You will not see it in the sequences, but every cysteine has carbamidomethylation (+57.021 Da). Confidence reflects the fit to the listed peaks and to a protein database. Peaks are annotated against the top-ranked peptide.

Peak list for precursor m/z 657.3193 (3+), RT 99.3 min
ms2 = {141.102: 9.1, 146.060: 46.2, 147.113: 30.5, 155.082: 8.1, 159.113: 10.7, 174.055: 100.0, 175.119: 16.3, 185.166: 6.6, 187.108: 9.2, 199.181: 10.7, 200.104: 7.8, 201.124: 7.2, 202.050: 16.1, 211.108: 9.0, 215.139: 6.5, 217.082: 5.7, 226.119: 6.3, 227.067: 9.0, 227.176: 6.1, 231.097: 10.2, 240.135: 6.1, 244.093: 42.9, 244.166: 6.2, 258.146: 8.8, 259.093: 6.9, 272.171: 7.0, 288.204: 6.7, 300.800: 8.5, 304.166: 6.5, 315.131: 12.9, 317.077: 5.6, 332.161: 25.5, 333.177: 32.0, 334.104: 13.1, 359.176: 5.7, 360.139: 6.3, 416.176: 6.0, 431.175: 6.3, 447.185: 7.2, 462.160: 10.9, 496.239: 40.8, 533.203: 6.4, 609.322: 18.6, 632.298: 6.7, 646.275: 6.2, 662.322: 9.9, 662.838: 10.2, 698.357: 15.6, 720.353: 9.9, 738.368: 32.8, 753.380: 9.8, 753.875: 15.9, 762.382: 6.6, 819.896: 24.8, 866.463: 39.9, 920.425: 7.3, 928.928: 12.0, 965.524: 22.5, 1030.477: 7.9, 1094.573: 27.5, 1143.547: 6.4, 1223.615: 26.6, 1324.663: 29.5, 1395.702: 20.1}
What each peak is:
m/z 147.113: y1
m/z 333.177: y3
m/z 496.239: y4
m/z 609.322: y5
m/z 738.368: y6
m/z 866.463: y7
m/z 965.524: y8
m/z 1094.573: y9
m/z 1223.615: y10
m/z 1324.663: y11
m/z 662.838: y11++
m/z 1395.702: y12
m/z 698.357: y12++
m/z 762.382: y13++
m/z 819.896: y14++
m/z 928.928: y15++
m/z 332.161: b2
m/z 447.185: b3
m/z 646.275: b5
m/z 258.146: y2-H2O
m/z 720.353: y6-H2O
m/z 753.380: y13-H2O++
m/z 753.875: y13-NH3++
m/z 920.425: y15-NH3++
m/z 304.166: a2
m/z 200.104: internal-QA
m/z 231.097: internal-TE
m/z 244.093: internal-DQ
m/z 259.093: internal-EE
m/z 315.131: internal-DQA
m/z 334.104: internal-W[+31.9898]D
m/z 360.139: internal-TEE
m/z 416.176: internal-DQAT
m/z 431.175: internal-ATEE
m/z 462.160: internal-W[+31.9898]DQ
m/z 533.203: internal-W[+31.9898]DQA
Best hit: LW[+31.9898]DQATEEVKEIYGEK (probable, 90%)
PTMs: dioxidation on W2
Formula: C87H132N20O32
Mass error: +2.2 ppm
Explained intensity: 63%
Bonds covered: 14 of 15
Protein match: Retinol dehydrogenase 7 (Rdh7, P55006)
Position in protein: 226-241
Measured neutral mass: 1968.936 Da
Order not shown by the fragments: G14-E15

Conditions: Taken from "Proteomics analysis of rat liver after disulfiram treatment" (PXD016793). Source species: Rattus norvegicus. Recorded for this sample: strain: Sprague-Dawley; material: liver; treatment: disulfiram; dose: 100 mg/kg body weight; medium: standard diet; time: 12 weeks. The proteins underwent trypsin digestion. Fragmentation: HCD; instrument: Q Exactive.